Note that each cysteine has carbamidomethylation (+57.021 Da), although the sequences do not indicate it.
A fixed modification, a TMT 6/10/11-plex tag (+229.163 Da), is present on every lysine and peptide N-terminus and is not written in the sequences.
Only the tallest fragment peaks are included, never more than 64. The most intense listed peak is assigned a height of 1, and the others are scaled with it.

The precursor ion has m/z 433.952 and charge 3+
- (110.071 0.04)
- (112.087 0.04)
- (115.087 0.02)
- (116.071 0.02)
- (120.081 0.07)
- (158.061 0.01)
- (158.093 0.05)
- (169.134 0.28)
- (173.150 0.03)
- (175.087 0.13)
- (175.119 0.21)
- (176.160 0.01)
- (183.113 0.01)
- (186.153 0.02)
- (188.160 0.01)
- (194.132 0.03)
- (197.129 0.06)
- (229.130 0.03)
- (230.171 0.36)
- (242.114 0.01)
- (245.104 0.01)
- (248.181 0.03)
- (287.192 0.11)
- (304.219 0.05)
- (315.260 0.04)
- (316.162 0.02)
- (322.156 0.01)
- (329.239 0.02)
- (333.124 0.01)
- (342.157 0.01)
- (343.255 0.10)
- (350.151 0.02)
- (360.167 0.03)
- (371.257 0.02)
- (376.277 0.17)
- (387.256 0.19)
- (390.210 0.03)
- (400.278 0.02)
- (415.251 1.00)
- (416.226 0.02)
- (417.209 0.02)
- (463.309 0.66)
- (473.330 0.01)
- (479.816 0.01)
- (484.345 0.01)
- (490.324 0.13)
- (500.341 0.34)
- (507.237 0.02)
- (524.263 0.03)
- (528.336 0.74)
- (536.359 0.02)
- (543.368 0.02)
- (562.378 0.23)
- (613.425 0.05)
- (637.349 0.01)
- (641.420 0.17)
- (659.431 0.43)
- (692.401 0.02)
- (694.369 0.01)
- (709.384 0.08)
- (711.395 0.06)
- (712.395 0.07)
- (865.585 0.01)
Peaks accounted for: int(PV-CO) at 169.13 | int(PV) at 197.13 | tag ion at 230.17 | b1 at 287.19 | y1 at 376.28 | a2 at 387.26 | b2 at 415.25 | y2 at 463.31 | a3 at 500.34 | b3 at 528.34 | y3 at 562.38 | a4 at 613.43 | b4 at 641.42 | y4 at 659.43
Leading candidate: GQLLPVSK (99%)
Modifications: only the fixed ones | Formula: C54[13C]8H108N12[15N]2O15 | Calculated mass: 1298.8328 Da | Bonds covered: 7 of 7 | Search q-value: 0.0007 | Protein: Epiplakin (EPPK1, P58107) | Location: 90-97 | Species: Homo sapiens | Order not fixed by the main ion series: none

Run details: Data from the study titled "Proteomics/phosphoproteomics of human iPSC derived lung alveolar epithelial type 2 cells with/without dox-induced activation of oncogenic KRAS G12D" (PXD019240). Source species: Homo sapiens. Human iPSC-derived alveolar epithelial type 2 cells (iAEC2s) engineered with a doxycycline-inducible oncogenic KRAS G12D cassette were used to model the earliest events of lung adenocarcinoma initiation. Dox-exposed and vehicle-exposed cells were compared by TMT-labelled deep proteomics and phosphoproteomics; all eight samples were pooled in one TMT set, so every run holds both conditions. Conditions of this sample: strain: iPSC line with NKX2-1 GFP and SFTPC tdTomato reporters; material: iPSC-derived alveolar epithelial type 2 cells; genotype: doxycycline-inducible KRAS G12D in AAVS1; extract: whole proteome; tmt mix: doxycycline vs vehicle. Peptides were produced with trypsin as the protease. The mass spectrometer was Q Exactive HF-X. The peak lists were processed by MaxQuant, which moves fragments of known charge to their 1+ m/z.